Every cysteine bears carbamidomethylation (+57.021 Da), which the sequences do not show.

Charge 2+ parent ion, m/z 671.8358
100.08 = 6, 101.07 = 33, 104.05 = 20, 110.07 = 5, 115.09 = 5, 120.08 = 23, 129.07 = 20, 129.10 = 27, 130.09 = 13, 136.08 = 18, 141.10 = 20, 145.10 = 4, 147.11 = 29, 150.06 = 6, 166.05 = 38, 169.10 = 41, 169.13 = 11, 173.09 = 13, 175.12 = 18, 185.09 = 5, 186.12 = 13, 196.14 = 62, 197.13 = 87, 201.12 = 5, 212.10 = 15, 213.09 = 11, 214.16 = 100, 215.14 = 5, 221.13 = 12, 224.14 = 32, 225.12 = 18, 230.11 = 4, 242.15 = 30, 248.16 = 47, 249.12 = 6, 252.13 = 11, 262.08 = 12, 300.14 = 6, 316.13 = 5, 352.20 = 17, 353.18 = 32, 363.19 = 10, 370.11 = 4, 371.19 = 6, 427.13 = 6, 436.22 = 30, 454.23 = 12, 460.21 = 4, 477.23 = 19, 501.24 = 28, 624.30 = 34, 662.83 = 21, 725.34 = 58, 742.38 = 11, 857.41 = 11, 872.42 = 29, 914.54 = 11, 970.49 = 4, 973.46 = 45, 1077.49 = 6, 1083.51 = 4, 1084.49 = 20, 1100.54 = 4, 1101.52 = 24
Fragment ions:
| m/z | ion |
|---|---|
| 147.11 | y1 |
| 248.16 | y2 |
| 363.19 | y3 |
| 477.23 | y4 |
| 624.30 | y5 |
| 725.34 | y6 |
| 872.42 | y7 |
| 973.46 | y8 |
| 1101.52 | y9 |
| 242.15 | b2 |
| 129.10 | y1-H2O |
| 130.09 | y1-NH3 |
| 1083.51 | y9-H2O |
| 1084.49 | y9-NH3 |
| 224.14 | b2-H2O |
| 225.12 | b2-NH3 |
| 352.20 | b3-H2O |
| 353.18 | b3-NH3 |
| 454.23 | b4-NH3 |
| 1077.49 | b9-H2O |
| 101.07 | a1 |
| 214.16 | a2 |
| 662.83 | prec-H2O++ |
| 212.10 | int QT-H2O |
| 221.13 | int TF-CO |
| 230.11 | int QT |
| 249.12 | int TF |
| 120.08 | Imm-F |
Peptide matches: {"QIQTFTFNDTK": "very strong, 99%"}
Calculated mass: 1341.6565 Da | Error: +0.4 ppm | Explained intensity: 56% | Measured neutral mass: 1341.657 Da

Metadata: Experimental condition: organism: Helicobacter pylori. The protease used was trypsin.